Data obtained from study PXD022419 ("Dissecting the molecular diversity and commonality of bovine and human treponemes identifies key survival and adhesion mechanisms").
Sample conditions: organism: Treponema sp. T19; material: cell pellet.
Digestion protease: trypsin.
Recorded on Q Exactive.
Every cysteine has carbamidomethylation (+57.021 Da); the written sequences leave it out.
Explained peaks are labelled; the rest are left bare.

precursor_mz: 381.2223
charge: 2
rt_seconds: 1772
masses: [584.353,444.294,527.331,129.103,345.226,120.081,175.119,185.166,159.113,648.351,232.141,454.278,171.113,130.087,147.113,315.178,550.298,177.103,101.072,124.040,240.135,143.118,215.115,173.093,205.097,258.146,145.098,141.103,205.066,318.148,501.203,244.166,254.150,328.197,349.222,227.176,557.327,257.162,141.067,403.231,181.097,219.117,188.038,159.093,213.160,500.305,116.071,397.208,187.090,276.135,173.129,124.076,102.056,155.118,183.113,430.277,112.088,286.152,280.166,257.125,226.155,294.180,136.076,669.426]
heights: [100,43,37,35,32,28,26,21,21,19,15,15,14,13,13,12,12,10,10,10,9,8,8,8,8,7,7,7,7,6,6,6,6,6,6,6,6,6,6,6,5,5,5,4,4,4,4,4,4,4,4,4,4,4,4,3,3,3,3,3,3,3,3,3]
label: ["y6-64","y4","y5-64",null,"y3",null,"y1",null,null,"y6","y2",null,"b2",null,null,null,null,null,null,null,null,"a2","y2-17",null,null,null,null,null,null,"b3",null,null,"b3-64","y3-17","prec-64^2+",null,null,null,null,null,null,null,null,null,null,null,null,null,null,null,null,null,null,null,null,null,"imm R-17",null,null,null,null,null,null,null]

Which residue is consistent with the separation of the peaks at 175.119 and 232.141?
The two peaks differ by 57.022; this matches glycine (G), residue mass 57.021.

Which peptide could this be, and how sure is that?
LGM[Oxidation]VLGR
Estimated probability: 99%